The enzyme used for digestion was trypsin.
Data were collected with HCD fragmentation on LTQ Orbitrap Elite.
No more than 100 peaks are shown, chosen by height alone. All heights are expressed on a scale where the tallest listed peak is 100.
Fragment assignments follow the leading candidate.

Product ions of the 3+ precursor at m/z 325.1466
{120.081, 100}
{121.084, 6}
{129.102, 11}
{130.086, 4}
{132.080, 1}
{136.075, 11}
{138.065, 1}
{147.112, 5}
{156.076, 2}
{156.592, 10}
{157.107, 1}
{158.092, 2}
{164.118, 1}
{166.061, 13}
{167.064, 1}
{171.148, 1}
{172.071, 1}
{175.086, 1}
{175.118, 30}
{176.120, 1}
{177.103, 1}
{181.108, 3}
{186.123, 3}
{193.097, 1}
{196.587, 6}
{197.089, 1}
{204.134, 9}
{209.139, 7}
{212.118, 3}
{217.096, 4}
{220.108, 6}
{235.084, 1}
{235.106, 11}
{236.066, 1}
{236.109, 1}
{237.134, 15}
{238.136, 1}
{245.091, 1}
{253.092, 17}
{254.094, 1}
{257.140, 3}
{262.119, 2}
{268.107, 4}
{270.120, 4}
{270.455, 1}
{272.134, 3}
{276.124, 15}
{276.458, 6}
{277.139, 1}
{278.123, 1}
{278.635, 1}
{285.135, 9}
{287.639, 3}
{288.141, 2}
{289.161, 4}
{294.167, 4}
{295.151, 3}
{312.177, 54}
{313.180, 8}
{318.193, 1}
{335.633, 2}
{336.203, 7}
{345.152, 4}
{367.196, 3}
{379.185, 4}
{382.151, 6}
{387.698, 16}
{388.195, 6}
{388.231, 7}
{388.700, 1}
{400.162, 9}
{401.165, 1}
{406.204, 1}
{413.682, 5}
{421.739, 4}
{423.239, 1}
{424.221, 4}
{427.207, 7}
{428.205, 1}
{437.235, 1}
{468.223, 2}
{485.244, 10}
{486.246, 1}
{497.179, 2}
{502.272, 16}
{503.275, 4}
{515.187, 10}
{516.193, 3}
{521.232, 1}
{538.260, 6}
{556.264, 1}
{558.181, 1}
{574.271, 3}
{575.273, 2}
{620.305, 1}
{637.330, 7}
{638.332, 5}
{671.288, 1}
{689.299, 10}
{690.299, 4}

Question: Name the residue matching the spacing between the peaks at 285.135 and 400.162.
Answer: A residue mass of 115.027, that of aspartate (D), matches the observed gap of 115.027.

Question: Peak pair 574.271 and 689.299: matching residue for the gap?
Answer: The gap equals 115.028 and corresponds to aspartate (D), which has a residue mass of 115.027.

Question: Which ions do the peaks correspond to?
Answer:
175.118	y1 +R
312.177	y2 +H
156.592	y2++
427.207	y3 +D
574.271	y4 +F
287.639	y4++
689.299	y5 +D
345.152	y5++
413.682	y6++ +H
276.124	y6+++
285.135	b2 +FH
400.162	b3 +D
157.107	y1-H2O
158.092	y1-NH3
294.167	y2-H2O
295.151	y2-NH3
556.264	y4-H2O
278.635	y4-H2O++
671.288	y5-H2O
382.151	b3-H2O
257.140	a2
253.092	int(HD)
515.187	int(HDFD)
120.081	imm F
121.084	imm F isotope
176.120	y1 isotope
254.094	int(HD) isotope
276.458	y6+++ isotope
288.141	y4++ isotope
313.180	y2 isotope
401.165	b3 isotope
516.193	int(HDFD) isotope
575.273	y4 isotope
690.299	y5 isotope

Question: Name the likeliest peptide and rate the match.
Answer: FHDFDHR
Probability: 0.99
Alternative assignments: none in contention
Probable co-eluting peptide: VVHVNGYGK [z=3] - y1 147.112, y2 204.134, b3 336.203, y3 367.196, y4 424.221, y5 538.260, y6 637.330